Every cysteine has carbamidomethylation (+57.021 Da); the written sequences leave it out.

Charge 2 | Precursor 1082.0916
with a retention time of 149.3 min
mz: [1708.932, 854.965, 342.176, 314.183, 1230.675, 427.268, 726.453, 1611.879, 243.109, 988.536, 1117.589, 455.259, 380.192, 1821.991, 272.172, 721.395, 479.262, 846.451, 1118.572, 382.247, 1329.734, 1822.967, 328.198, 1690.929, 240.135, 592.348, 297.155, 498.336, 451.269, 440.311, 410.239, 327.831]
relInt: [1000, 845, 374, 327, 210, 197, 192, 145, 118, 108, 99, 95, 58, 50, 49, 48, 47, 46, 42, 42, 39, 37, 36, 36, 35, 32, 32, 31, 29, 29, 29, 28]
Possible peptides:
1. GAGGVIPPNAVLEFDVELLPR - 99%
Elemental formula: C99H159N25O29
Calculated monoisotopic mass: 2162.1736 Da
Intensity explained: 91%
Protein: peptidylprolyl isomerase (CHLRE_16g675550v5, A0A2K3CVF0)
Stretches of unproven order: G1-G4, P8-A10, F14-D15, V16-E17, P20-R21
Fragment matches: 243.109 (b_4), 272.172 (y_2), 314.183 (a_5), 342.176 (b_5), 380.192 (internal-PPNA), 427.268 (a_6), 455.259 (b_6), 479.262 (internal-PPNAV), 498.336 (y_4), 592.348 (internal-PPNAVL), 726.453 (y_6), 846.451 (y_15-NH3(2+)), 854.965 (y_15(2+)), 988.536 (y_8), 1117.589 (y_9), 1230.675 (y_10), 1329.734 (y_11), 1611.879 (y_14), 1690.929 (y_15-H2O), 1708.932 (y_15), 1821.991 (y_16)

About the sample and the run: The sample originates from Chlamydomonas reinhardtii. Sample details: material: soluble secretome of mating gametes; extract: SDS-PAGE gel slice, tryptic digest. Proteolysis: trypsin. Measurements were performed with Orbitrap Fusion as the instrument.